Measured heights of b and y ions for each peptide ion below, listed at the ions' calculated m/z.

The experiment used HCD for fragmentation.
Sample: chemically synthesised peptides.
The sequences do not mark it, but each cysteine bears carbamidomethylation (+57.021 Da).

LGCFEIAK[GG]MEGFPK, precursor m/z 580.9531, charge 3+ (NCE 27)
147.113 22 y1
171.113 28 b2
244.166 79 y2
331.143 23 b3
391.234 8 y3
448.255 32 y4
475.742 39 y7++
511.260 39 y8++
517.260 6 b8++
567.802 26 y9++
577.298 41 y5
607.254 35 b5
632.324 17 y10++
705.858 39 y11++
708.339 90 y6
720.339 22 b6
785.873 44 y12++
791.376 15 b7
814.384 100 y13++
950.476 34 y7
1021.514 43 y8
1134.598 13 y9

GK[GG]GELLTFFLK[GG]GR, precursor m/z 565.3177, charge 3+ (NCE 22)
175.119 4 y1
232.140 17 y2
294.185 4 y4++
356.703 2 b6++
367.719 15 y5++
407.227 8 b7++
441.253 16 y6++
474.278 28 y3
480.761 8 b8++
491.777 12 y7++
554.295 7 b9++
587.362 33 y4
599.315 7 b5
610.837 5 b10++
669.382 3 y10++
697.893 100 y11++
712.399 15 b6
731.906 13 b11++
734.431 31 y5
813.446 18 b7
881.499 15 y6
960.515 18 b8
982.547 8 y7
1107.583 8 b9

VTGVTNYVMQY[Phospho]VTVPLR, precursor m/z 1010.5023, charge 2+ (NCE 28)
175.119 7 y1
201.123 7 b2
258.145 9 b3
357.213 5 b4
385.256 100 y3
484.324 11 y4
572.304 3 b6
585.372 11 y5
684.440 8 y6
735.367 13 b7
834.436 7 b8
927.470 15 y7
965.476 5 b9
1055.529 13 y8
1093.535 2 b10
1186.569 63 y9
1285.637 32 y10
1448.701 14 y11
1562.744 11 y12
1663.791 11 y13

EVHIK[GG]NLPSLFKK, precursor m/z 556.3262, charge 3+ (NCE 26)
147.113 5 y1
229.118 3 b2
275.208 2 y2
360.226 34 y6++
366.177 6 b3
416.768 3 y7++
418.225 4 b6++
422.276 3 y3
473.790 1 y8++
474.767 23 b7++
479.261 4 b4
523.293 3 b8++
535.360 4 y4
566.809 2 b9++
594.859 4 y9++
622.392 13 y5
651.401 6 y10++
719.445 100 y6
719.930 21 y11++
832.529 3 y7
835.442 6 b6
946.572 3 y8
948.526 10 b7

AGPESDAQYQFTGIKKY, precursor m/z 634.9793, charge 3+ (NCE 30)
129.066 19 b2
182.081 19 y1
226.119 12 b3
304.692 2 y5++
310.176 35 y2
355.161 9 b4
355.216 12 y6++
428.750 14 y7++
438.271 30 y3
492.779 7 y8++
551.355 5 y4
557.220 5 b6
574.311 21 y9++
608.377 33 y5
628.257 44 b7
638.340 7 y10++
673.859 30 y11++
709.424 42 y6
731.372 28 y12++
756.316 12 b8
774.888 100 y13++
839.410 53 y14++
856.493 49 y7
887.936 30 y15++
916.447 12 y16++
919.379 12 b9
984.551 16 y8
1147.615 19 y9
1275.673 2 y10